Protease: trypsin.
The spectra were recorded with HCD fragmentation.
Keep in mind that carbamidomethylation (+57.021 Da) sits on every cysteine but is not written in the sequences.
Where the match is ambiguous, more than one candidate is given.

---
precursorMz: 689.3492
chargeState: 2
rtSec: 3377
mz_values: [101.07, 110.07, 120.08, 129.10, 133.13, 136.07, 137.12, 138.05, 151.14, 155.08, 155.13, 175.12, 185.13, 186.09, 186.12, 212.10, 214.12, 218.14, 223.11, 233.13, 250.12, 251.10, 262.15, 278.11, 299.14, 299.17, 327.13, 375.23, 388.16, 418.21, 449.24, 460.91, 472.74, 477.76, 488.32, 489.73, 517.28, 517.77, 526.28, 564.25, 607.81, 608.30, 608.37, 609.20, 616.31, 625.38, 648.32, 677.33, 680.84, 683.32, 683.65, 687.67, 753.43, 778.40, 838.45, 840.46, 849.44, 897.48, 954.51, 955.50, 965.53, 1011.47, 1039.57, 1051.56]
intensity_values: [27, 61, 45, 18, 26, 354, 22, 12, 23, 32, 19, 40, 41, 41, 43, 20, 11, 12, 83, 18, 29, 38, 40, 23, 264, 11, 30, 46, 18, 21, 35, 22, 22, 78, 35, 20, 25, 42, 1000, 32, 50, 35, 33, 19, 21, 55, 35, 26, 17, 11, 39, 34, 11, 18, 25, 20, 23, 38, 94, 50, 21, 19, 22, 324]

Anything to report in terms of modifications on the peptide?
No modifications to list.

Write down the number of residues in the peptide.
A total of 12 residues.

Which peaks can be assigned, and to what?
175.12	y1
262.15	y2
375.23	y3
488.32	y4
625.38	y5
753.43	y6
840.46	y7
897.48	y8
449.24	y8 2+
954.51	y9
477.76	y9 2+
1051.56	y10
526.28	y10 2+
607.81	y11 2+
327.13	b2
517.28	y10-H2O 2+
517.77	y10-NH3 2+
299.14	a2
680.84	parent-NH3 2+
155.08	int PG
212.10	int PGG
564.25	int PGGSQH
101.07	imm Q
110.07	imm H
136.07	imm Y

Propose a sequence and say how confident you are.
YYPGGSQHLISR [99%]

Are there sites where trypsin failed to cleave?
Zero.